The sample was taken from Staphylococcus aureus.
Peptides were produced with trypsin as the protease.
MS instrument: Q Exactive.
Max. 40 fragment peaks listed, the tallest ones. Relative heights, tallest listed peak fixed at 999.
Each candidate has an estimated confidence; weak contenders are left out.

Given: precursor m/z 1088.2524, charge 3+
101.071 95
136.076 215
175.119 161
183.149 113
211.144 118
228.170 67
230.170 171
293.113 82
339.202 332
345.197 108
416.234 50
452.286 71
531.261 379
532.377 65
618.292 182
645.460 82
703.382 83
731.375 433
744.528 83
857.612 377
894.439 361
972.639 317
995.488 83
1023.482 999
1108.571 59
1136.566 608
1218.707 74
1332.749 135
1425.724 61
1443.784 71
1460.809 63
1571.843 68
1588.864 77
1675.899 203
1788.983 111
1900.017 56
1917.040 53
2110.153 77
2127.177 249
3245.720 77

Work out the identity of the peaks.
* 175.12 = y1 +R
* 532.38 = y2 +K(+229.16)
* 645.46 = y3 +I
* 744.53 = y4 +V
* 857.61 = y5 +I
* 972.64 = y6 +D
* 1218.71 = y8 +MD
* 1332.75 = y9 +N
* 1460.81 = y10 +Q
* 1588.86 = y11 +Q
* 1675.90 = y12 +S
* 1788.98 = y13 +L
* 1917.04 = y14 +Q
* 2127.18 = y16 +PL
* 345.20 = b1 +(+229.16)-D
* 416.23 = b2 +A
* 531.26 = b3 +D
* 618.29 = b4 +S
* 731.38 = b5 +L
* 894.44 = b6 +Y
* 1023.48 = b7 +E
* 1136.57 = b8 +I
* 1443.78 = y10-NH3
* 1571.84 = y11-NH3
* 1900.02 = y14-NH3
* 2110.15 = y16-NH3
* 703.38 = a5
* 995.49 = a7
* 1108.57 = a8
* 183.15 = internal-IP-CO
* 211.14 = internal-IP
* 293.11 = internal-YE
* 339.20 = internal-PLQ
* 452.29 = internal-IPLQ
* 101.07 = Q immonium
* 136.08 = Y immonium
* 230.17 = whole tag

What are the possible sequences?
* (+229.16)-DADSLYEIPLQLSQQNMDDIVIK(+229.16)R | 99%

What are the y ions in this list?
y1, y2, y3, y4, y5, y6, y8, y9, y10, y11, y12, y13, y14 and y16.